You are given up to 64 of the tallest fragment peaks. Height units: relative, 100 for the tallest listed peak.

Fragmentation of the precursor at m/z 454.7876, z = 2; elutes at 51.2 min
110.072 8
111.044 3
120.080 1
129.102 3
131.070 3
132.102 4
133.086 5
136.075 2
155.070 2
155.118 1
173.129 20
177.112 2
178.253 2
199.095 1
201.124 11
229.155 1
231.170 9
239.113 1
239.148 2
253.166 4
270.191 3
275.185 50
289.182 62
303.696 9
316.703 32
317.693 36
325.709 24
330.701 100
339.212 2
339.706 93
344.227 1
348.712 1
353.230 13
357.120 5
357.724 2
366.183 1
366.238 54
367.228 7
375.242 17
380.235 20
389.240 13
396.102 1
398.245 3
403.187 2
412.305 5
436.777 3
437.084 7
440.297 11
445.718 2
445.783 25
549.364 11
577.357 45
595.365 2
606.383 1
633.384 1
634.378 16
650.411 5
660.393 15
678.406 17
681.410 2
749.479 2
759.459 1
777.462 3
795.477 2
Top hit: LRGLHTVL
Reliability: almost certain, 99%
Modifications: none
Elemental formula: C41H73N13O10
Calculated monoisotopic mass: 907.5603 Da
Error: +0.3 ppm
Protein's organism: Homo sapiens
Explained peaks: y1+ at 132.102, y2+ at 231.170, y7+ at 795.477, y7++ at 398.245, b2+ at 270.191, b4+ at 440.297, b5+ at 577.357, b5++ at 289.182, b6+ at 678.406, b6++ at 339.706, b7++ at 389.240, b2-NH3+ at 253.166, b6-H2O+ at 660.393, b6-H2O++ at 330.701, b7-H2O+ at 759.459, b7-H2O++ at 380.235, a4+ at 412.305, a5+ at 549.364, a6+ at 650.411, precursor-H2O++ at 445.783, internal TV-CO at 173.129, internal TV at 201.124, internal HT at 239.113, H immonium at 110.072

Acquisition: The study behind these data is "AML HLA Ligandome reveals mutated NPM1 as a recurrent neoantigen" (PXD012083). Sample organism: Homo sapiens. Recorded for this sample: clinical group: acute myeloid leukemia; extract: HLA-bound peptides (immunoprecipitation). Data were acquired on peptides that had not been treated with a protease. Fragmentation method: HCD.